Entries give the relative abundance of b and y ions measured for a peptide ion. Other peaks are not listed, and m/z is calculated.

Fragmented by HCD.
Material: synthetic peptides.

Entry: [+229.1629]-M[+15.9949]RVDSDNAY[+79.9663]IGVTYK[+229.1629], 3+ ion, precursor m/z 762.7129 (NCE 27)
267.157	2% <b2^2>;
316.691	3% <b3^2>;
320.697	3% <y3^2>;
374.205	47% <b4^2>;
376.276	41% <y1>;
417.721	3% <b5^2>;
455.284	4% <y6^2>;
475.234	69% <b6^2>;
532.256	26% <b7^2>;
539.339	40% <y2>;
567.774	25% <b8^2>;
640.387	76% <y3>;
689.289	100% <b9^2>;
739.455	20% <y4>;
745.831	81% <b10^2>;
747.402	7% <b4>;
774.342	49% <b11^2>;
796.477	98% <y5>;
823.876	42% <b12^2>;
874.400	7% <b13^2>;
909.561	25% <y6>;
955.931	3% <b14^2>;
1152.590	6% <y7>;
1223.627	4% <y8>;
1337.670	7% <y9>;
1539.729	3% <y11>

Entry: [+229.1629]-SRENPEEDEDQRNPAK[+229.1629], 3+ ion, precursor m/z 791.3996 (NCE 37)
272.686	2% <y3^2>;
376.276	8% <y1>;
407.758	2% <y5^2>;
447.313	3% <y2>;
471.788	100% <y6^2>;
473.303	2% <b2>;
529.301	4% <y7^2>;
536.267	2% <b7^2>;
544.366	17% <y3>;
593.823	19% <y8^2>;
602.346	3% <b3>;
651.336	5% <y9^2>;
658.409	8% <y4>;
715.815	8% <b10^2>;
780.379	4% <y11^2>;
828.905	5% <y12^2>;
857.895	5% <b12^2>;
885.926	2% <y13^2>;
914.917	3% <b13^2>;
942.484	2% <b6>;
998.962	1% <b15^2>;
1071.527	3% <b7>;
1186.554	14% <b8>;
1430.623	32% <b10>

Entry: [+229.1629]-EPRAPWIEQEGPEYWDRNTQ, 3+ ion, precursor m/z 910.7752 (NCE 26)
147.076	10% <y1>;
248.124	6% <y2>;
306.687	12% <b3^2>;
342.206	10% <b4^2>;
359.213	59% <b1>;
362.167	2% <y3>;
390.732	2% <b5^2>;
483.772	9% <b6^2>;
518.268	62% <y4>;
540.314	19% <b7^2>;
604.835	47% <b8^2>;
633.295	18% <y5>;
668.864	32% <b9^2>;
683.404	2% <b4>;
733.385	100% <b10^2>;
761.896	38% <b11^2>;
810.423	2% <b12^2>;
819.374	18% <y6>;
874.944	40% <b13^2>;
956.476	15% <b14^2>;
966.536	2% <b6>;
982.438	16% <y7>;
1049.515	6% <b15^2>;
1079.620	3% <b7>;
1107.029	33% <b16^2>;
1186.556	22% <y19^2>;
1208.533	12% <y9>;
1265.555	22% <y10>;
1394.597	5% <y11>;
1465.764	2% <b10>